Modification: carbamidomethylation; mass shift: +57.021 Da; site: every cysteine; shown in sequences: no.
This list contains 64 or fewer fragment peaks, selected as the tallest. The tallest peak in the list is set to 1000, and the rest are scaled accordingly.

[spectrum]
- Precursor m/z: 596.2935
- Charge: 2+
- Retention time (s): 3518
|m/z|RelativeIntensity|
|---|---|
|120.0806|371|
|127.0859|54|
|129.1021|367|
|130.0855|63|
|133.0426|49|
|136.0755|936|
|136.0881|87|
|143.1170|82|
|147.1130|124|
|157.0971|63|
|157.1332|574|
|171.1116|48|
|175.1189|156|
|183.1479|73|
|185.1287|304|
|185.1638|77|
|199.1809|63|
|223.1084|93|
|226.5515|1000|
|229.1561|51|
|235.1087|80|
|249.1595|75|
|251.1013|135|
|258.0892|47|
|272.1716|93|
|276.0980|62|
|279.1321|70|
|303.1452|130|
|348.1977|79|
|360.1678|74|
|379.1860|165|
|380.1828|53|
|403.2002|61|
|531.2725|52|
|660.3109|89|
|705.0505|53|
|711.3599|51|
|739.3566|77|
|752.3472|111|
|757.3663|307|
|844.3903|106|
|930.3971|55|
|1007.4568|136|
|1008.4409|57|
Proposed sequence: AIYSPSNVGHF
Certainty: 99%
Modifications: none
Molecular formula: C55H78N14O16
Precursor error: +0.4 ppm
Intensity explained: 57%
Backbone bonds with an ion: 6 of 10
Protein: Ribonuclease R (rnr, A0AAE5XC99)
Protein positions: 528-538
Precursor neutral mass: 1190.572 Da
Specificity: one end was not made by the enzyme
Residues whose order the peaks leave open: A1-I2, S6-V8, H10-F11
Annotation: F immonium at 120.0806, int. VG-CO at 129.1021, Y immonium at 136.0755, int. VG at 157.0971, a2+ at 157.1332, b2+ at 185.1287, int. YS-CO at 223.1084, int. YS at 251.1013, y2+ at 303.1452, y3+ at 360.1678, y7++ at 379.1860, y6+ at 660.3109, y7-H2O+ at 739.3566, y7+ at 757.3663, y8+ at 844.3903, y9+ at 1007.4568

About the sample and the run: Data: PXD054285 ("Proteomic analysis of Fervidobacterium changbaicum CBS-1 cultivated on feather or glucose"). Species sampled: Fervidobacterium changbaicum. Conditions of this sample: strain: CBS-1; genome: CP026721. Digested with trypsin. Spectra from Orbitrap Exploris 480.